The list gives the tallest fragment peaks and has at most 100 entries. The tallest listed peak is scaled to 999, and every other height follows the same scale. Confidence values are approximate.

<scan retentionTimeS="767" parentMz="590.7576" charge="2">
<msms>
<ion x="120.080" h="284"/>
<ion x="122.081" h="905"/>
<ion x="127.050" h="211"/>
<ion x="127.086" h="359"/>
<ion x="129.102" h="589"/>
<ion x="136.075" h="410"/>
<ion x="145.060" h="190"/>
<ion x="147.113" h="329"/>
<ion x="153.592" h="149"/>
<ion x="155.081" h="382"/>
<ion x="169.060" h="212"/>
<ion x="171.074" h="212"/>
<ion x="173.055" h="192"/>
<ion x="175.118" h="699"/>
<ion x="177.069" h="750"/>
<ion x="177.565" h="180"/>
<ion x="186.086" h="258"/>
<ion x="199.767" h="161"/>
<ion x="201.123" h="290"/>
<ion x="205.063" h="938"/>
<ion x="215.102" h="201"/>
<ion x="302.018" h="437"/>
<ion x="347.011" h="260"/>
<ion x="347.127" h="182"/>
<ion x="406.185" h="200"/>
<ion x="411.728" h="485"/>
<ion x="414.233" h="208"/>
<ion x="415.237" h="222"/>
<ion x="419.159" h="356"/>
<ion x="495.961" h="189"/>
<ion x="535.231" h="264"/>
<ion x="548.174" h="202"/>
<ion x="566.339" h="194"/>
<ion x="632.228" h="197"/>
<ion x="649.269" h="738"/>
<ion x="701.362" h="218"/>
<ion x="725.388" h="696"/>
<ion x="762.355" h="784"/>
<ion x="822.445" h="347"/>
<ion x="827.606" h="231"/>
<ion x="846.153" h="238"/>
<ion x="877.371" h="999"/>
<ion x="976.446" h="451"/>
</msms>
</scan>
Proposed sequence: TCVDINECQR
Confidence: 0.99
Modified residues: none
Share of listed intensity explained: 39%
Bonds covered: 7 of 9
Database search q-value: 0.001
Neutral mass: 1179.501 Da
Order not shown by the fragments: T1-C2, C8-Q9
Fragment annotation:
877.371	y7
205.063	b2
762.355	y6
177.069	a2
649.269	y5
175.118	y1
976.446	y8
419.159	b4
535.231	y4
406.185	y3

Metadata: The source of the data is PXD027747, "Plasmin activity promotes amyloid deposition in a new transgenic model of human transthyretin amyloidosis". The sample was obtained from Mus musculus. For digestion, trypsin was used. MS/MS on Q Exactive, fragmentation by HCD.